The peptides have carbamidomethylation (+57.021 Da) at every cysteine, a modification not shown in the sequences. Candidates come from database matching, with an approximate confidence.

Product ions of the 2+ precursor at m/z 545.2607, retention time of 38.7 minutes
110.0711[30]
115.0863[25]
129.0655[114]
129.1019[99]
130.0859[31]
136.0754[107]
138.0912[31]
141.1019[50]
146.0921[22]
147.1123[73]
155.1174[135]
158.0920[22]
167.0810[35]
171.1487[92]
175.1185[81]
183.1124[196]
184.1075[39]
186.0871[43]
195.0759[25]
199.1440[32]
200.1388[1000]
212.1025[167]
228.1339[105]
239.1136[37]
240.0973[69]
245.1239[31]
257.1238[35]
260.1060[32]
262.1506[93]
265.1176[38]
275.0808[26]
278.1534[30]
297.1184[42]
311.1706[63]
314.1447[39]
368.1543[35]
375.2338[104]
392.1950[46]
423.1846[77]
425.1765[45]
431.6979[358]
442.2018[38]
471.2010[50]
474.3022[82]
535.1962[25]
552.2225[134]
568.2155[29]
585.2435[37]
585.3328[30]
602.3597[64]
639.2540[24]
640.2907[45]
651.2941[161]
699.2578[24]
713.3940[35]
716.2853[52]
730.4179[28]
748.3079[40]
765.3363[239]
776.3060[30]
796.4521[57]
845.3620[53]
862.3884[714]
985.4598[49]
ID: NLPNVCNMK
Reliability: 99%
Error: -3.5 ppm | Cleavages seen: 7 of 8 | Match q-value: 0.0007
Interpreted peaks: {"129.1019": "y1-H2O", "130.0859": "y1-NH3", "147.1123": "y1", "184.1075": "PN-CO internal", "200.1388": "a2", "212.1025": "PN internal", "228.1339": "b2", "260.1060": "VC internal", "275.0808": "CN internal", "278.1534": "y2", "311.1706": "PNV internal", "392.1950": "y3", "423.1846": "y7-NH3++", "431.6979": "y7++", "471.2010": "PNVC internal", "535.1962": "y4-NH3", "552.2225": "y4", "585.2435": "PNVCN internal", "651.2941": "y5", "716.2853": "PNVCNM internal", "748.3079": "y6-NH3", "765.3363": "y6", "845.3620": "y7-NH3", "862.3884": "y7"}

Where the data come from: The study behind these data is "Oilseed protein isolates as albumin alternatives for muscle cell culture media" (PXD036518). Recorded for this sample: organism: Brassica napus; material: rapeseed protein isolate; extract: alkaline extraction, acid precipitation, soluble at pH 7.2, ultrafiltration 3 kDa. Proteolysis: trypsin. Spectra were recorded on Orbitrap Exploris 480 using HCD fragmentation.